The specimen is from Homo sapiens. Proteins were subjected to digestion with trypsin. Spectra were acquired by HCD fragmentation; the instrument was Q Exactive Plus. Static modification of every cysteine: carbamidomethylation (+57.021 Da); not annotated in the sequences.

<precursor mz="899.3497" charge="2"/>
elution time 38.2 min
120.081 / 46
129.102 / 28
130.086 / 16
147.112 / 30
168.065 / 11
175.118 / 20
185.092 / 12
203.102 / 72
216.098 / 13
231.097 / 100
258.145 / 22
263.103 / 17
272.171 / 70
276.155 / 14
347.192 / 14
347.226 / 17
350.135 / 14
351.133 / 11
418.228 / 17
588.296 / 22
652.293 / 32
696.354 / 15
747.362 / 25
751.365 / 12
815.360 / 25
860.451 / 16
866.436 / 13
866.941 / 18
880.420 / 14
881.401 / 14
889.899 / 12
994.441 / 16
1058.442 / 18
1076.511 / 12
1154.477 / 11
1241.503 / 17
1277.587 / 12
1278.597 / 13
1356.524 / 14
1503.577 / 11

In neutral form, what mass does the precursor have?
1796.685 Da, found by subtracting 1.00728 from the m/z and multiplying the difference by 2.

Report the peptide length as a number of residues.
15 residues in total.

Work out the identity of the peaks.
ion	m/z
y1	147.112
y2	276.155
y3	347.192
y4	418.228
y6	652.293
y7	815.360
y9	1058.442
b2	231.097
y1-H2O	129.102
y1-NH3	130.086
y2-H2O	258.145
y6-CH4SO	588.296
y7-CH4SO	751.365
y9-CH4SO	994.441
y10-CH4SO	1154.477
y11-CH4SO	1241.503
a2	203.102
internal-FD	263.103
internal-FDS	350.135
immonium F	120.081

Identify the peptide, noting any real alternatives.
TEFDSCDQYSM[Oxidation]AAEK
Reliability: 99%

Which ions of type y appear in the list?
y1, y2, y3, y4, y6, y7 and y9.